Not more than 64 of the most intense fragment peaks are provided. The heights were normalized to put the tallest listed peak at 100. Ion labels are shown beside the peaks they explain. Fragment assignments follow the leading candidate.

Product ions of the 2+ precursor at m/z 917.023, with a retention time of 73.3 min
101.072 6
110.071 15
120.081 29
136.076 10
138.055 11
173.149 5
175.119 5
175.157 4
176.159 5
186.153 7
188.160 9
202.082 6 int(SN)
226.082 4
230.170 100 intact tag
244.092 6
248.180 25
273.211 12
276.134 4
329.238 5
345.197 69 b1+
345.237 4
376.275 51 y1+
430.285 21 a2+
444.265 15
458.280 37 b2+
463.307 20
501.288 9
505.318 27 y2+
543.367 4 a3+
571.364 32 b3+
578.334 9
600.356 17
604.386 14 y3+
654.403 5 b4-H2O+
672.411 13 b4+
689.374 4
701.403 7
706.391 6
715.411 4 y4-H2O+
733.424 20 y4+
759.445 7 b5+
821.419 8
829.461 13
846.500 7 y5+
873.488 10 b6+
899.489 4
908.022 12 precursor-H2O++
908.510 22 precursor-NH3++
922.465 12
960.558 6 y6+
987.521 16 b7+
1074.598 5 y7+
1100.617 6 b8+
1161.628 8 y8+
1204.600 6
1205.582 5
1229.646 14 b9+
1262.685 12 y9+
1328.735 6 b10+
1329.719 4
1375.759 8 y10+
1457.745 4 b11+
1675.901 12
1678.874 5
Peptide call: [+229.1629]-DILTSNNIEVEK[+229.1629] - 99%
Modifications: a TMT 6/10/11-plex tag on the N-terminus and a TMT 6/10/11-plex tag on K12
Formula: C74[13C]8H139N17[15N]2O27
Matched intensity: 63%
Backbone bonds with an ion: 11 of 11
Source protein: Apolipoprotein D (APOD, Q32KY0)
Observed mass: 1832.031 Da
Order taken from the database: none

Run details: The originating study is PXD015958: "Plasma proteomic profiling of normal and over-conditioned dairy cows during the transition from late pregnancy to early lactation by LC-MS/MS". Origin (species): Bos taurus. Sample conditions: strain: Holstein; material: blood plasma. The enzyme used for digestion was trypsin. The instrument used was Q Exactive Plus.